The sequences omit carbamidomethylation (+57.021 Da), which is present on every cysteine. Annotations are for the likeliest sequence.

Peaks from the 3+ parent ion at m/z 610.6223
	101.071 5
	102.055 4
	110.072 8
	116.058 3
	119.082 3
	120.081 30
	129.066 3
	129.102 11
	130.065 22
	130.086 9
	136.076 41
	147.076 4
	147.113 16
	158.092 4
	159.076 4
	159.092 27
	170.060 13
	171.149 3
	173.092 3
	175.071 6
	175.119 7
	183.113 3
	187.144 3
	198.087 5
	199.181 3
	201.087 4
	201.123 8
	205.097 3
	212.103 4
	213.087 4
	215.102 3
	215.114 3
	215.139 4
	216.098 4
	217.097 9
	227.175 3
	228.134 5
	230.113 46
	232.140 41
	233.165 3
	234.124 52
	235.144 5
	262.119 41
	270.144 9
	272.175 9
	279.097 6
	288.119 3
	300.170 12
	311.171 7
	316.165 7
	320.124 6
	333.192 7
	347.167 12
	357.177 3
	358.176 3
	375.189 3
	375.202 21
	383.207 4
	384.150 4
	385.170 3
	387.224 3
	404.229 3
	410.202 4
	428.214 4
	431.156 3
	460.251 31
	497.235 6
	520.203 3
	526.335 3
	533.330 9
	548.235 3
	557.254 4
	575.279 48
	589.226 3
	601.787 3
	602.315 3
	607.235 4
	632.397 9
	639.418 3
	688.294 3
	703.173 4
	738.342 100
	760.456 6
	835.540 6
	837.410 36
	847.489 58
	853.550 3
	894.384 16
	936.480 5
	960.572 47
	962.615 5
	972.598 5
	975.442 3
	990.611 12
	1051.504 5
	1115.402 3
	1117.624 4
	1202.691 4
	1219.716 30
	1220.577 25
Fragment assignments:
175.119	y1
232.140	y2
347.167	y3
460.251	y4
575.279	y5
738.342	y6
837.410	y7
936.480	y8
1051.504	y9
175.071	b2
375.189	b4
894.384	b9
158.092	y1-NH3
215.114	y2-NH3
410.202	y7-H2O(2+)
270.144	b3-H2O
357.177	b4-H2O
428.214	b5-H2O
557.254	b6-H2O
975.442	b10-H2O
147.076	a2
288.119	int(SAE)
320.124	int(GFD)
102.055	immonium E
120.081	immonium F
136.076	immonium Y
Best hit: SSLSAEGFDVVYDIN(+0.98)GR
Confidence: firm
Precursor mass error: -1.6 ppm
Share of listed intensity explained: 38%
Cleavages seen: 11 of 16
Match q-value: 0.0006

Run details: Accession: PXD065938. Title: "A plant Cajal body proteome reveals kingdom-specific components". The origin of the sample is Nicotiana benthamiana. The sample: material: leaf; extract: streptavidin-enriched biotinylated proteins; treatment: biotin labelling; method: Q Exactive HF, top7; pooled peak list. Proteins were proteolysed with trypsin. These are deconvoluted peaks, so an ion of higher charge, the precursor included, can appear at its 1+ m/z.